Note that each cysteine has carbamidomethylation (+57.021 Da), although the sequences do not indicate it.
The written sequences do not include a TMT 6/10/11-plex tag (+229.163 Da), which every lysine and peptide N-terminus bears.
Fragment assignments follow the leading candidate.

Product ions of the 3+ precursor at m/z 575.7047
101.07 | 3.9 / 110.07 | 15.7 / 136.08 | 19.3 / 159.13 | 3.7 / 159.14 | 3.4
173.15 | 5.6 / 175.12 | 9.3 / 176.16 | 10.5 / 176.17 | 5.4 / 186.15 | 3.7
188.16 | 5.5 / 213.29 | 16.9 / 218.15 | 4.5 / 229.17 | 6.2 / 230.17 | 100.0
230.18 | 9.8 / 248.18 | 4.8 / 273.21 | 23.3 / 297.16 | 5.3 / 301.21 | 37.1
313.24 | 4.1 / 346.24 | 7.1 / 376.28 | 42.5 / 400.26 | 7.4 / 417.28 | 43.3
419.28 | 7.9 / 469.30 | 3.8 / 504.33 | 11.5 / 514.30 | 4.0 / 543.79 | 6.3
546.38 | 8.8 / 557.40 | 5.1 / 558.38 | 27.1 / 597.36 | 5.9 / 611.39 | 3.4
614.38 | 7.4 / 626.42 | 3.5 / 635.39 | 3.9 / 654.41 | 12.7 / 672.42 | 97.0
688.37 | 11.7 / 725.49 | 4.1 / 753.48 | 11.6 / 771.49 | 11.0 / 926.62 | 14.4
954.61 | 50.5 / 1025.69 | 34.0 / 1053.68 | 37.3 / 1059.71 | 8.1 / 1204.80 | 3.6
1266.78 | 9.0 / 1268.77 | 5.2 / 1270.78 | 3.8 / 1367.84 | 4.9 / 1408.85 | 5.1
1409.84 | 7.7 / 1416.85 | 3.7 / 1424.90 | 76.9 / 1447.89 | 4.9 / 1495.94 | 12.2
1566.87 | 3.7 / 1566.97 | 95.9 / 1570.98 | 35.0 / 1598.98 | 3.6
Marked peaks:
101.07: Imm-Q
230.17: tag ion
273.21: a1
297.16: int. PAQ
301.21: b1
376.28: y1
469.30: b3
504.33: y2
597.36: b4
611.39: b8^2+
654.41: y4-H2O
672.42: y4
753.48: int. PAQKV
771.49: y5
926.62: a5
954.61: b5
1025.69: a6
1053.68: b6
1424.90: y9
Call: APAQKVPAQK (prob. 99%)
Elemental formula: C70[13C]12H140N17[15N]3O19 | Calculated monoisotopic mass: 1724.0917 Da | Mass error: +0.3 ppm | Matched intensity: 55% | Cleavages seen: 7 of 9 | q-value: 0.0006 | Organism: Homo sapiens | Neutral mass: 1724.092 Da

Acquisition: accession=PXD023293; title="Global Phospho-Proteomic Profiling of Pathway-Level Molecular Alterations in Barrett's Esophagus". Species sampled: Homo sapiens. Recorded for this sample: material: esophageal biopsy; multiplexed: Barrett's esophagus, paired adjacent normal and non-Barrett's control biopsies. The digesting enzyme was trypsin. Instrument = Q Exactive HF-X. Fragment m/z values are singly charged equivalents where a charge could be assigned, and as recorded otherwise.